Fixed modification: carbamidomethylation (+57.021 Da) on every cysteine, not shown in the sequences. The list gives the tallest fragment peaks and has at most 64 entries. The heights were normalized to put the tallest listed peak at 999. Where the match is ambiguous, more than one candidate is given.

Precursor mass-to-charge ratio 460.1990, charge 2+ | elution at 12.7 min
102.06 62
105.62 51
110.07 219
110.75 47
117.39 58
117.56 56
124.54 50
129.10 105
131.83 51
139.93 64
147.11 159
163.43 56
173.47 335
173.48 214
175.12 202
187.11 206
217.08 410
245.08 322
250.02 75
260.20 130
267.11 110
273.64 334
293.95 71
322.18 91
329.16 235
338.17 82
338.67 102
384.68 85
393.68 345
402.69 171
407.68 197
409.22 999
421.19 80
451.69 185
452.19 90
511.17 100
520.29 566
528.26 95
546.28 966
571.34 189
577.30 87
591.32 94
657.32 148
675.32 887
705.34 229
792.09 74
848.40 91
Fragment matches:
175.12  y1 +R
322.18  y2 +F
409.22  y3 +S
546.28  y4 +H
273.64  y4^2
675.32  y5 +E
338.17  y5^2
402.69  y6^2 +E
245.08  b2 +DE
528.26  y4-18
657.32  y5-18
329.16  y5-18^2
393.68  y6-18^2
217.08  a2
267.11  internal EH
102.06  imm(E)
110.07  imm(H)
Best match: DEEHSFR 99%
Elemental formula: C38H54N12O15
Calculated monoisotopic mass: 918.3832 Da
Error: +0.3 ppm
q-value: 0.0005
Precursor neutral mass: 918.383 Da

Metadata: The sample analysed here came from Schizosaccharomyces japonicus. Sample details: material: vegetative cells; genotype: Pab2-TurboID fusion; treatment: bait: Pab2-TurboID proximity labeling; extract: streptavidin enrichment of biotinylated proteins. The protease used was trypsin. Mass spectrometer Orbitrap Fusion, fragmentation HCD.